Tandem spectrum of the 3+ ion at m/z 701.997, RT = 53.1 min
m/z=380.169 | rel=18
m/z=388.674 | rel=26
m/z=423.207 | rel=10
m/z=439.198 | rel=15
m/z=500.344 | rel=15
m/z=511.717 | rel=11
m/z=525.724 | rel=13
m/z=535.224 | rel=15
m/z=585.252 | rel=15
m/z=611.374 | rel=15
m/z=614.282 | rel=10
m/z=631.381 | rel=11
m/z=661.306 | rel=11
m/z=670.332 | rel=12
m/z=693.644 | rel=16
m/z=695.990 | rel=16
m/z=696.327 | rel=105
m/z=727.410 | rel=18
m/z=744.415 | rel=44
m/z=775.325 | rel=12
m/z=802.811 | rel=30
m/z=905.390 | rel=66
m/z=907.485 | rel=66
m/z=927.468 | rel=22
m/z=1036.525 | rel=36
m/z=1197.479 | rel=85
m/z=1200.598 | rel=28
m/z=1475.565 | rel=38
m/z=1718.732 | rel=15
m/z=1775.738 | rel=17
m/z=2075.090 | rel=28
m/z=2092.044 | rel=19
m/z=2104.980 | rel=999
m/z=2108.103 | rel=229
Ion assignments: b6-NH3++ (380.169), b6++ (388.674), b3+ (423.207), y4+ (500.344), b8-H2O++ (525.724), y5-H2O+ (611.374), b5+ (661.306), p-H2O+++ (695.990), p-NH3+++ (696.327), y6-NH3+ (727.410), y6+ (744.415), b12++ (802.811), b7+ (905.390), y7+ (907.485), y8+ (1036.525), b9+ (1197.479), b11+ (1475.565)
Possible peptides:
1. REHHTDEYEYDELIVR - confident, 99%
Mods: none; Explained intensity: 29%; Backbone bonds with an ion: 9 of 15; Species: Homo sapiens; Observed mass: 2102.969 Da; Order taken from the database: R1-H3, H4-T5, L13-R16

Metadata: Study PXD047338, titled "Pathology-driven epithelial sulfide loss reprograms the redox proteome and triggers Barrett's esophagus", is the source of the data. Origin (species): Homo sapiens. Sample details: material: esophageal biopsy. The peptides result from digestion with trypsin. The instrument used was timsTOF Pro 2.